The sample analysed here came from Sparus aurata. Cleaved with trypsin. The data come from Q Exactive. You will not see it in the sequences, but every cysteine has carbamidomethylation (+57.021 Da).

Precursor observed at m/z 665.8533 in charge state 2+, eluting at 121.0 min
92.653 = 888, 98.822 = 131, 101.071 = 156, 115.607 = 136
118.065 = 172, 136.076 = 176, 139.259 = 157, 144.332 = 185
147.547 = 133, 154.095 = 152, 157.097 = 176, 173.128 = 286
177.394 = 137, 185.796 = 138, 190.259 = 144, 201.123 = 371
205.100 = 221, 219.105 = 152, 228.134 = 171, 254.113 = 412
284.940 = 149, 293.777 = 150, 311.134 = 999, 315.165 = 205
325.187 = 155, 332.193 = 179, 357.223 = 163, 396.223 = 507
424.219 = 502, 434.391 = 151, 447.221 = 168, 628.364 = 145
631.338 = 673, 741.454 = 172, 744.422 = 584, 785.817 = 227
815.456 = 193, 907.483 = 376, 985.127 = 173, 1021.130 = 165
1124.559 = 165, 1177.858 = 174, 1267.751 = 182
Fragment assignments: 136.076: Y immonium, 201.123: y2-17, 228.134: GGI internal, 254.113: b3, 311.134: b4, 315.165: y3-17, 332.193: y3, 396.223: a5, 424.219: b5, 447.221: y4, 631.338: y6, 744.422: y7, 907.483: y8
Leading candidate: VN[Ammonia-loss]GGIYLAIDNAK
Estimated probability: 65%
Measured neutral mass: 1329.692 Da